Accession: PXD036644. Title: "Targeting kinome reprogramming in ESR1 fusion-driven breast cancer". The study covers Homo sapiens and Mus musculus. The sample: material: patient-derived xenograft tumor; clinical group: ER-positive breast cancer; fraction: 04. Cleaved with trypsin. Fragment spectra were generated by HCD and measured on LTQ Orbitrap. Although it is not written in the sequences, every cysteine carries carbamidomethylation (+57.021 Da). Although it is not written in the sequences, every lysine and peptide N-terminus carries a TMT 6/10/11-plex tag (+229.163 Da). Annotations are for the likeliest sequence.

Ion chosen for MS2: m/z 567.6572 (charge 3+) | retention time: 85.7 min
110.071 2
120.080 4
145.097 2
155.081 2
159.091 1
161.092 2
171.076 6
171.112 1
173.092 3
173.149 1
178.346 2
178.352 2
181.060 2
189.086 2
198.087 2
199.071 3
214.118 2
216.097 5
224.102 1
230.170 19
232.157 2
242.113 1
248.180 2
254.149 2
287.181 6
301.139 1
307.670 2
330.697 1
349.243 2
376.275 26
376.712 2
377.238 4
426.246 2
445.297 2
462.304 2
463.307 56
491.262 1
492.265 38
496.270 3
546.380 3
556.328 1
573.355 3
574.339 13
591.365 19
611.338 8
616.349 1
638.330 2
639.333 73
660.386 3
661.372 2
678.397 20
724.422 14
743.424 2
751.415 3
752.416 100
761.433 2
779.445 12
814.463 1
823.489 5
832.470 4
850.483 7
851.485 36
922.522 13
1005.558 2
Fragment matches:
  376.275 y1
  463.307 y2
  232.157 y2++
  591.365 y3
  678.397 y4
  779.445 y5
  850.483 y6
  377.238 b1
  492.265 b2
  639.333 b3
  752.416 b4
  851.485 b5
  922.522 b6
  445.297 y2-H2O
  573.355 y3-H2O
  574.339 y3-NH3
  287.181 y3-H2O++
  660.386 y4-H2O
  661.372 y4-NH3
  330.697 y4-H2O++
  761.433 y5-H2O
  832.470 y6-H2O
  1005.558 b7-H2O
  349.243 a1
  611.338 a3
  724.422 a4
  823.489 a5
  145.097 int. AT-CO
  155.081 int. AT-H2O
  161.092 int. TS-CO
  171.076 int. TS-H2O
  171.112 int. VA
  173.092 int. AT
  189.086 int. TS
  198.087 int. SQ-H2O
  216.097 int. SQ
  120.080 F immonium
  230.170 whole tag
Peptide: FDFLVATSQSK [confident]
Modified residues: only the fixed ones
Elemental formula: C73[13C]8H127N15[15N]2O22
Backbone bonds with an ion: 10 of 10
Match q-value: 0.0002
Species: Homo sapiens
Measured neutral mass: 1699.950 Da
Residues the ladder does not order: none